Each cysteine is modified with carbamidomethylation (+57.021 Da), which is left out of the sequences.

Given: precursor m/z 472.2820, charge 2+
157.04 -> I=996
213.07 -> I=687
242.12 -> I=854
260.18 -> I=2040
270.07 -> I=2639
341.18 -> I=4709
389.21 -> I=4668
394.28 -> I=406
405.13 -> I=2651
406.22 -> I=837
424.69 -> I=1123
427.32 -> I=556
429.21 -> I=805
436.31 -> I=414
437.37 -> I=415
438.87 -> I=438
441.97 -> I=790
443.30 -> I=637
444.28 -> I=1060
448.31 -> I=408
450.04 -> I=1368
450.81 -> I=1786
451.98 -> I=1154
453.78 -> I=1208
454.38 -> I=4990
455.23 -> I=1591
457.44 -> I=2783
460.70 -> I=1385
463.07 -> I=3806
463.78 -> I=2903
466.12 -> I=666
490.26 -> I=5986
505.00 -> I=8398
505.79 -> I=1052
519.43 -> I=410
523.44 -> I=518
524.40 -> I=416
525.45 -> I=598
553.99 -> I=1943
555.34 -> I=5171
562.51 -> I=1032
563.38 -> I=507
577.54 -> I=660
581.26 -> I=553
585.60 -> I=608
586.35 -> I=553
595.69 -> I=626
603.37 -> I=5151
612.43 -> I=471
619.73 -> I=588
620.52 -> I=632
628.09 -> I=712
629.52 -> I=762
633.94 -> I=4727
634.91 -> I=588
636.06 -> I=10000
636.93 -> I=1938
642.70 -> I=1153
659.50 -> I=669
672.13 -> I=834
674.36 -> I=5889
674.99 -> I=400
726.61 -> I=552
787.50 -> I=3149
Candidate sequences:
  [Carbamyl]-IIAITNQK (prob. 90%)
Calculated monoisotopic mass: 942.5498 Da | Share of listed intensity explained: 43% | Bond coverage: 5 of 7 | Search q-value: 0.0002 | Protein match: Sporulation initiation inhibitor protein Soj (soj, P37522) | Location: 4-11 | Organism: Bacillus subtilis | Precursor neutral mass: 942.549 Da | Residues whose order the peaks leave open: N6-K8
What each peak is: y3 +NQK = 389.21; y4 +T = 490.26; y5 +I = 603.37; y6 +A = 674.36; y7 +I = 787.50; y7(2+) = 394.28; b1 +[Carbamyl]-I = 157.04; b2 +I = 270.07; b3 +A = 341.18; b4 +I = 454.38; b5 +T = 555.34; y5-NH3 = 586.35; b4-H2O = 436.31; a2 = 242.12; precursor-H2O(2+) = 463.07; b4 13C = 455.23

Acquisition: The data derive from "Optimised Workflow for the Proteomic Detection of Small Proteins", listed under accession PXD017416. Taxon: Bacillus subtilis subsp. subtilis str. 168. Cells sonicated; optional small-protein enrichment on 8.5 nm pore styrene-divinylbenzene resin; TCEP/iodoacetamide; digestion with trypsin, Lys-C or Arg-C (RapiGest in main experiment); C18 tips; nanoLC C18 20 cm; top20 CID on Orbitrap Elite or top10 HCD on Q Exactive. Sample details: strain: 168 trp+; material: cells; extract: Lys-C digest; method: LTQ Orbitrap Elite, CID. Proteolytic enzyme: trypsin. Fragmentation was carried out by CID. Expect fragment mass errors of up to 0.5 m/z.